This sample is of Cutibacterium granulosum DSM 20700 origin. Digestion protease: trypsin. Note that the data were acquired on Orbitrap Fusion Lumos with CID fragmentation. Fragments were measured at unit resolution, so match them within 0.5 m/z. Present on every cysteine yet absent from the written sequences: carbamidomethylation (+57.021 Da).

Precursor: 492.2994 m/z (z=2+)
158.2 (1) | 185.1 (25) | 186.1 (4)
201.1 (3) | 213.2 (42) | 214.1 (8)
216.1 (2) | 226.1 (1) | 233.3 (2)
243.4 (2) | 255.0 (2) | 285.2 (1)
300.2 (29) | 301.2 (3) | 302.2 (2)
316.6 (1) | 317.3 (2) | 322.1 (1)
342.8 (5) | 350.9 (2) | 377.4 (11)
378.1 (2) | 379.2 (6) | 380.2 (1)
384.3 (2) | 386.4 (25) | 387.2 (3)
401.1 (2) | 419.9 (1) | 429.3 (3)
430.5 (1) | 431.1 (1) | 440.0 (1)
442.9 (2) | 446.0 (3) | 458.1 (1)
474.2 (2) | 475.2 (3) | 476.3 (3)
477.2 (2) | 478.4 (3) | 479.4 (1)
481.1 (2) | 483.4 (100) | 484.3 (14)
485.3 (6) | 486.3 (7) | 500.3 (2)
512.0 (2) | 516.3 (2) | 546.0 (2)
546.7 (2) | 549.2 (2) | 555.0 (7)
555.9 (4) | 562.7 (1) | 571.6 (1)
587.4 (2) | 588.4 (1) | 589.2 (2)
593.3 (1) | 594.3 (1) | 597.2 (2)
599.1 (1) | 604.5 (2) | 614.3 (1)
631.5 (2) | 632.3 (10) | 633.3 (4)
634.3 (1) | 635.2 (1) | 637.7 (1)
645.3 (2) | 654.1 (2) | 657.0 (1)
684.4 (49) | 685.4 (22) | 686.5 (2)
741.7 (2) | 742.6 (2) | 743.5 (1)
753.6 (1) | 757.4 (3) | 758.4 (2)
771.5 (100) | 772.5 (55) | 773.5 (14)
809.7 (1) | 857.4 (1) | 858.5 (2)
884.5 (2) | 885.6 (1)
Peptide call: VLSPADLLR 99%
Theoretical neutral mass: 982.5811 Da
Share of listed intensity explained: 71%
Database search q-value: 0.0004
Measured neutral mass: 982.584 Da
Fragment assignments: 771.5 is y7; 483.4 is precursor-H2O(2+); 772.5 is y7 isotope; 684.4 is y6; 213.2 is b2; 300.2 is b3; 386.4 is y7(2+); 185.1 is a2; 685.4 is y6 isotope; 377.4 is y7-H2O(2+); 379.2 is b4-H2O; 342.8 is y6(2+); 587.4 is y5; 884.5 is y8; 442.9 is y8(2+); 885.6 is y8 isotope; 380.2 is b4-H2O isotope